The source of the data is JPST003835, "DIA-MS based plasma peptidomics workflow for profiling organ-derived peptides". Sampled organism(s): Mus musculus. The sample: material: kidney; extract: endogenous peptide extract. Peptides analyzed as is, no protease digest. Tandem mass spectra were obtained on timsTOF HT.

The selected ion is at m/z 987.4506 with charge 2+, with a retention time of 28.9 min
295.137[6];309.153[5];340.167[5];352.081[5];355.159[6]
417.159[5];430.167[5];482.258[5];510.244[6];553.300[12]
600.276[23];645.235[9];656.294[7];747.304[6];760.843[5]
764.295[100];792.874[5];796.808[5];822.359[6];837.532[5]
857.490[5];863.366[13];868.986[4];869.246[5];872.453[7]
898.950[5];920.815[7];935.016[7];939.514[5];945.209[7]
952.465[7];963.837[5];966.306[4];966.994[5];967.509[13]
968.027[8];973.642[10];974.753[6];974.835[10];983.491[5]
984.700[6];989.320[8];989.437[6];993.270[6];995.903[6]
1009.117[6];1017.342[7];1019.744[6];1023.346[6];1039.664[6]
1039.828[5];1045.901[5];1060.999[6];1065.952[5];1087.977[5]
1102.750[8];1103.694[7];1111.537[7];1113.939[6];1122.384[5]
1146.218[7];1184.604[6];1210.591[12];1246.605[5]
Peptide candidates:
1) VDVPAADLSDQVPDTDSET, probability 60%
Measured neutral mass: 1972.887 Da
Assignments: 355.159 = int PAAD, 482.258 = b5, 553.300 = b6, 645.235 = int PDTDSE, 764.295 = y7, 863.366 = y8, 1111.537 = b11, 1210.591 = b12